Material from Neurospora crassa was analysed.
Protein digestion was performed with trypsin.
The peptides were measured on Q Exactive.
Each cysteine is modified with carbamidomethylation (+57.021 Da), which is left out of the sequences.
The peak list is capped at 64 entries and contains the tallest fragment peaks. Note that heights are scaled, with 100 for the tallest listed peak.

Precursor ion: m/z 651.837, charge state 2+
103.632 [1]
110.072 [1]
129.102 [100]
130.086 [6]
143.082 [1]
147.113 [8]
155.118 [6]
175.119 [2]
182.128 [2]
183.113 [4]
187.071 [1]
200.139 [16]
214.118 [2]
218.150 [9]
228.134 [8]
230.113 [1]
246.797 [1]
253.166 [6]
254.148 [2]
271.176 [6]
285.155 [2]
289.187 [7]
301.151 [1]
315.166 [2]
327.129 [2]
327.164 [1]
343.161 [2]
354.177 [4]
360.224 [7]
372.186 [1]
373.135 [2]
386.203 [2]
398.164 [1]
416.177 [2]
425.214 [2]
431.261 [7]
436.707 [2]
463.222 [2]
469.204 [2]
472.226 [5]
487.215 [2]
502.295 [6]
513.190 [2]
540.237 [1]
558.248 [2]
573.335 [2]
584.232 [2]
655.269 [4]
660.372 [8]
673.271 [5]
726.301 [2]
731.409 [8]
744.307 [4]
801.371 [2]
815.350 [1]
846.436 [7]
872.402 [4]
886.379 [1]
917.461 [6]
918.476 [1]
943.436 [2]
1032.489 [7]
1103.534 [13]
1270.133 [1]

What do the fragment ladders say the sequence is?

Taking the precursor at m/z 651.837 with its charge of 2+, we get a neutral mass of 1301.659 Da.

y ions: C-terminus first, starting mass water plus a proton (19.018):
y1 147.113: +128.095 = K
y2 218.150: +71.037 = A
y3 289.187: +71.037 = A
y4 360.224: +71.037 = A
y5 431.261: +71.037 = A
y6 502.295: +71.034 = A
y7 573.335: +71.040 = A
y8 660.372: +87.037 = S
y9 731.409: +71.037 = A
y10 846.436: +115.027 = D
y11 917.461: +71.025 = A
y12 1032.489: +115.028 = D
y13 1103.534: +71.045 = A
From the final y ion to the whole peptide (MH+): 199.13 = a gap consistent with A + K

b-ion ladder, read starting at the N-terminus, from a single proton (1.007):
b2 200.139: +199.132 = a gap consistent with A + K
b3 271.176: +71.037 = A
b4 386.203: +115.027 = D
b ion 801.371: +415.168 = an unresolved gap
b ion 872.402: +71.031 = A
b ion 943.436: +71.034 = A

From these steps alone: [199.132 Da]ADADASAAAAAAK.

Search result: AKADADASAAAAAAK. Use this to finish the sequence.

AK accounts for the 199.132 gap (calc. 199.132).
Total: 1301.658 Da calculated, 1301.659 Da from the precursor.

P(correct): 0.99
Identified fragments: y1 147.113 | y2 218.150 | y3 289.187 | y4 360.224 | y5 431.261 | y6 502.295 | y7 573.335 | y8 660.372 | y9 731.409 | y10 846.436 | y11 917.461 | y12 1032.489 | y13 1103.534 | b2 200.139 | b3 271.176 | b4 386.203 | b9 801.371 | b10 872.402 | b10(2+) 436.707 | b11 943.436 | b11(2+) 472.226 | y1-18 129.102 | y1-17 130.086 | b2-18 182.128 | b2-17 183.113 | b3-18 253.166 | b3-17 254.148 | b11-18(2+) 463.222 | AA internal 143.082 | AD internal 187.071 | AAA internal 214.118 | ASA internal 230.113 | AAAA internal 285.155 | ASAA internal 301.151 | KAD internal 315.166 | ADAD internal 373.135